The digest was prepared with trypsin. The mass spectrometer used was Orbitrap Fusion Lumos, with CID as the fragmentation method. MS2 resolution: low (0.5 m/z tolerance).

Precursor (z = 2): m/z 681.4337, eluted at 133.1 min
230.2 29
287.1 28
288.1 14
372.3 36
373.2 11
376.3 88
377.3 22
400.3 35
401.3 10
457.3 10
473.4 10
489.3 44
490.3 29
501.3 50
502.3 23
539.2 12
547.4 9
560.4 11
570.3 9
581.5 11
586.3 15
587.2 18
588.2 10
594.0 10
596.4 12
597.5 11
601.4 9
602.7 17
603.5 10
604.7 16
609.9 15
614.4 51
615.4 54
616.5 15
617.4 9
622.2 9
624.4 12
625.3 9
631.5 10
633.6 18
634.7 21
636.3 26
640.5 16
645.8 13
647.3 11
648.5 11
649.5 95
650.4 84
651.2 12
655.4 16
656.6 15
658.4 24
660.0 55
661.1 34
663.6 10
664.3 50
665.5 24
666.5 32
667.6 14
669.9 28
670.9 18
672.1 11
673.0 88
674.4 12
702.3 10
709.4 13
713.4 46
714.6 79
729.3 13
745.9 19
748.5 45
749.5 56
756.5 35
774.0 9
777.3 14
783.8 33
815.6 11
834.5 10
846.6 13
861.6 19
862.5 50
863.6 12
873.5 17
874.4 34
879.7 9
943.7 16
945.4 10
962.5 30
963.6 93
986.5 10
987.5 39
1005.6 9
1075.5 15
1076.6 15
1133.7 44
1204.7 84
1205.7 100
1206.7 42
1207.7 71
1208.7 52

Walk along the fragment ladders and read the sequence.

Precursor neutral mass is 1360.853 Da (m/z 681.4337, charge state 2+).

y ladder, starting at 19.018 for water plus a proton, read from the C-terminus:
y1 376.3: +357.3 = K(+229.16)
y2 489.3: +113.0 = L/I
y3 649.5: +160.2 = C(+57.02)
y4 748.5: +99.0 = V
y5 861.6: +113.1 = L/I
y6 962.5: +100.9 = T
Gap from the last y ion to MH+: 399.4 = perhaps A + V, or G + L/I, after taking off the terminal +229.16 (order unknown)

b series (read from the N-terminus; start 1.007, a proton):
b1 287.1: +286.1 = G with the terminal +229.16
b2 400.3: +113.2 = L/I
b3 501.3: +101.0 = T
b4 614.4: +113.1 = L/I
b5 713.4: +99.0 = V
b6 873.5: +160.1 = C(+57.02)
b7 986.5: +113.0 = L/I
Gap between the last b ion and the whole peptide (MH+, less water): 357.3 = K(+229.16)

The matching sequence is [TMT6plex]-GITLVC[Carbamidomethyl]LK[TMT6plex], which has a calculated mass of 1360.852 Da. Note that the steps do not separate L from I.

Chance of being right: 99%
Annotated peaks: 649.5 = y3, 376.3 = y1, 614.4 = b4, 501.3 = b3, 713.4 = b5, 748.5 = y4, 489.3 = y2, 372.3 = a2, 400.3 = b2, 962.5 = y6, 287.1 = b1, 377.3 = y1 iso1, 861.6 = y5, 873.5 = b6, 596.4 = b4-H2O, 986.5 = b7, 473.4 = a3, 401.3 = b2 iso1